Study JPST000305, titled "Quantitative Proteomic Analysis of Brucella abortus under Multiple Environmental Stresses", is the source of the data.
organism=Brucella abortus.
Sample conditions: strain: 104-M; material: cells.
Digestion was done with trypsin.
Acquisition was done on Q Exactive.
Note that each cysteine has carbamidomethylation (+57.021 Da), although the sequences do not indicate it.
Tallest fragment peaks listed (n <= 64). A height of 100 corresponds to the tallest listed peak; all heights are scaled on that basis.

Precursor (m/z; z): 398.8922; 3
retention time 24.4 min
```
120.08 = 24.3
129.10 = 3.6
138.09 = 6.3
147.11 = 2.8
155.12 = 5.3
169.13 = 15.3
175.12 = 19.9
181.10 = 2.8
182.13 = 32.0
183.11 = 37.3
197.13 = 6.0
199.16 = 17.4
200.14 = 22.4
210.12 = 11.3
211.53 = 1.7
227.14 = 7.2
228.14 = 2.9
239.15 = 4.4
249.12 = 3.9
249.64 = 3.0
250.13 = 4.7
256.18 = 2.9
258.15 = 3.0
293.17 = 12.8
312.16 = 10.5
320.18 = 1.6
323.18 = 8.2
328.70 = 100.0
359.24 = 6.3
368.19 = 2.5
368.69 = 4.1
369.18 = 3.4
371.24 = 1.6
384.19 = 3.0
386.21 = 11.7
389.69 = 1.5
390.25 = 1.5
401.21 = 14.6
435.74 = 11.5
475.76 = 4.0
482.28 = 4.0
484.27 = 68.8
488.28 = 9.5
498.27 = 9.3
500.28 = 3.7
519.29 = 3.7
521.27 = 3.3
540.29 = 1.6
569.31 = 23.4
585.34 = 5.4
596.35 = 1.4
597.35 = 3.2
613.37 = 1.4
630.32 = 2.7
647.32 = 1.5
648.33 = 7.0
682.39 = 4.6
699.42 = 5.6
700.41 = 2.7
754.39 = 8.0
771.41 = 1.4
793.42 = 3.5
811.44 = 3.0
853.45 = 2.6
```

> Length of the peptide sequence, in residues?
The peptide is 10 residues long.

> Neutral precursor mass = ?
1193.655 Da, calculated as (m/z − 1.00728) × 3.

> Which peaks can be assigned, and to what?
[(175.12, "y(1)"), (401.21, "y(3)"), (328.70, "y(5)^2"), (771.41, "y(6)"), (386.21, "y(6)^2"), (435.74, "y(7)^2"), (484.27, "y(8)^2"), (323.18, "y(8)^3"), (228.14, "b(2)"), (384.19, "y(3)-NH3"), (540.29, "y(4)-NH3"), (320.18, "y(5)-NH3^2"), (754.39, "y(6)-NH3"), (853.45, "y(7)-NH3"), (475.76, "y(8)-NH3^2"), (210.12, "b(2)-H2O"), (521.27, "b(5)-H2O"), (200.14, "a(2)"), (197.13, "int VP"), (256.18, "int VR"), (312.16, "int PVD"), (482.28, "int VRPE")]

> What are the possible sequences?
QVPVDVRPER (high)